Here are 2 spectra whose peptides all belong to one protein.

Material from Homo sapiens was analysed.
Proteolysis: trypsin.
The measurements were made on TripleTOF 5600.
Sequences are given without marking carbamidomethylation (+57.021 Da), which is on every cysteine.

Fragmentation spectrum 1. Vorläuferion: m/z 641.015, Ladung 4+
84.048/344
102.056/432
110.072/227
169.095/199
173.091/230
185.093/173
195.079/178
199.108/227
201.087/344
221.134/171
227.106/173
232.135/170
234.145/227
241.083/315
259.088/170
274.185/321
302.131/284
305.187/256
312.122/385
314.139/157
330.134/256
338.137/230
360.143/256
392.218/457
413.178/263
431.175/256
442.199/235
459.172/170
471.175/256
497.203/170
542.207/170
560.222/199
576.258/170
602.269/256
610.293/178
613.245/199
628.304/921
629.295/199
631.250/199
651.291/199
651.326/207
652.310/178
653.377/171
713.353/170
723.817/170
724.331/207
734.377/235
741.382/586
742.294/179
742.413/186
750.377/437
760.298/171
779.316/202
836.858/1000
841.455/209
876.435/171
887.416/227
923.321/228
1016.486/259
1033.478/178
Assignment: AETEEAEEPEEDGEEHVCVSASK
Reliability: 99%
Alternatives: n/a
Peak assignments:
84.048/344 = none
102.056/432 = immonium E
110.072/227 = immonium H
169.095/199 = none
173.091/230 = a2
185.093/173 = none
195.079/178 = none
199.108/227 = none
201.087/344 = b2
221.134/171 = none
227.106/173 = none
232.135/170 = none
234.145/227 = y2
241.083/315 = none
259.088/170 = none
274.185/321 = none
302.131/284 = b3
305.187/256 = y3
312.122/385 = none
314.139/157 = none
330.134/256 = none
338.137/230 = none
360.143/256 = ETE internal
392.218/457 = y4
413.178/263 = none
431.175/256 = b4
442.199/235 = none
459.172/170 = EEAE internal
471.175/256 = PEED internal
497.203/170 = none
542.207/170 = b5-H2O
560.222/199 = b5
576.258/170 = none
602.269/256 = none
610.293/178 = none
613.245/199 = b6-H2O
628.304/921 = none
629.295/199 = none
631.250/199 = b6
651.291/199 = none
651.326/207 = none
652.310/178 = none
653.377/171 = none
713.353/170 = none
723.817/170 = y13++
724.331/207 = none
734.377/235 = none
741.382/586 = none
742.294/179 = b7-H2O
742.413/186 = none
750.377/437 = y7
760.298/171 = b7
779.316/202 = y14-H2O++
836.858/1000 = y15++
841.455/209 = none
876.435/171 = none
887.416/227 = none
923.321/228 = none
1016.486/259 = y9
1033.478/178 = none

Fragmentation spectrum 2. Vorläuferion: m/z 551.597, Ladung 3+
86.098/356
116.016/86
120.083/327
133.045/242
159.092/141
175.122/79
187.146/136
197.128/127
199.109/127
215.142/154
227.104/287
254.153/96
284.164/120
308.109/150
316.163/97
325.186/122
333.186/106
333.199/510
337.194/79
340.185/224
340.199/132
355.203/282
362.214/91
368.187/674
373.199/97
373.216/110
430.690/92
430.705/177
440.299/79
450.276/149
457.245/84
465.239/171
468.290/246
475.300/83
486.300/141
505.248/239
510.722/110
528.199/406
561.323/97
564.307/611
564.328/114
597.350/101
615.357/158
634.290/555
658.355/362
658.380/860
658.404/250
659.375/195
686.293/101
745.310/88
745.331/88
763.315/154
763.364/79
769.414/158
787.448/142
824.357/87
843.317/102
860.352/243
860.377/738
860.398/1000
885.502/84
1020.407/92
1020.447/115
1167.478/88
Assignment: ASLTLFCPEEGDWK
Reliability: 99%
Alternatives: n/a
Peak assignments:
86.098/356 = immonium L/I
116.016/86 = none
120.083/327 = immonium F
133.045/242 = none
159.092/141 = immonium W
175.122/79 = none
187.146/136 = none
197.128/127 = none
199.109/127 = none
215.142/154 = none
227.104/287 = none
254.153/96 = b3-H2O
284.164/120 = none
308.109/150 = none
316.163/97 = y2-NH3
325.186/122 = none
333.186/106 = y2
333.199/510 = none
337.194/79 = none
340.185/224 = none
340.199/132 = none
355.203/282 = b4-H2O
362.214/91 = none
368.187/674 = none
373.199/97 = none
373.216/110 = none
430.690/92 = y7++
430.705/177 = none
440.299/79 = none
450.276/149 = none
457.245/84 = none
465.239/171 = none
468.290/246 = b5-H2O
475.300/83 = none
486.300/141 = b5
505.248/239 = y4
510.722/110 = none
528.199/406 = none
561.323/97 = none
564.307/611 = none
564.328/114 = none
597.350/101 = none
615.357/158 = b6-H2O
634.290/555 = y5
658.355/362 = none
658.380/860 = none
658.404/250 = none
659.375/195 = none
686.293/101 = none
745.310/88 = y6-H2O
745.331/88 = none
763.315/154 = y6
763.364/79 = none
769.414/158 = none
787.448/142 = none
824.357/87 = none
843.317/102 = none
860.352/243 = none
860.377/738 = y7
860.398/1000 = none
885.502/84 = none
1020.407/92 = y8
1020.447/115 = none
1167.478/88 = y9

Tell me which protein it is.
Microtubule-associated protein 1B (MAP1B, P46821).